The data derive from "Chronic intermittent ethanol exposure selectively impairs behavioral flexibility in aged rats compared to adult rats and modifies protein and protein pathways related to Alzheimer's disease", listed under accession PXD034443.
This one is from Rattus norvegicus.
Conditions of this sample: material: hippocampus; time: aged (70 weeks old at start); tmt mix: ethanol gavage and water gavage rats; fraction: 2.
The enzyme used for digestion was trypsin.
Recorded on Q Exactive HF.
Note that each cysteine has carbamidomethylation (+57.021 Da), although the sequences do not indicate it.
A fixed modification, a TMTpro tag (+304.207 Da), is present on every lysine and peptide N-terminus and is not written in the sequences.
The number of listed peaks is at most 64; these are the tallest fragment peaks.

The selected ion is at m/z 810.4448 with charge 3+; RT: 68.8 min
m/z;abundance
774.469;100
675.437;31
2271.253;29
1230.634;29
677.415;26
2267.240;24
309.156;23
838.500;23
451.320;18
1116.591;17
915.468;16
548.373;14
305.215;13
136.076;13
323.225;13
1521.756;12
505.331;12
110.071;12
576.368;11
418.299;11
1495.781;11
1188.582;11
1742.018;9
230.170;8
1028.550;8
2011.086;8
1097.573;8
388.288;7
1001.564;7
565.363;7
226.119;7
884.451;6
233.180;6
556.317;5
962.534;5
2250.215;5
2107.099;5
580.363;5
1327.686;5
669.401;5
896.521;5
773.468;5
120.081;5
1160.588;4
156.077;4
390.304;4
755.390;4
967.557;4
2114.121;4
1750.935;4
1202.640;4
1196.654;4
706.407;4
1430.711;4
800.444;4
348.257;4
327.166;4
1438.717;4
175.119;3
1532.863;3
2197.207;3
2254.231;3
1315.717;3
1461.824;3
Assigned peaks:
774.469: y4
675.437: b4
1230.634: b8
677.415: y3
309.156: internal PQT-H2O
838.500: b5
451.320: y1
1116.591: b7
548.373: a3
305.215: tag ion
136.076: imm(Y)
505.331: b2
576.368: b3
1001.564: b6
226.119: internal PQ
580.363: y2
1327.686: b9
1202.640: a8
327.166: internal PQT
1438.717: b10-NH3
Rank 1: SIAVYYDNPQTVPPEK
Assignment confidence: confident, 98%
Modified residues: only the fixed ones
Chemical formula: C99[13C]14H175N21[15N]4O33
Calculated mass: 2428.3135 Da
Mass error: -0.4 ppm
Explained intensity: 54%
Bonds covered: 12 of 15
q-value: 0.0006
From protein: Testis expressed 264 (Tex264, A6I2V0)
Location: 76-91
Taxon: Rattus norvegicus
Residues whose order the peaks leave open: S1-I2, Q10-V12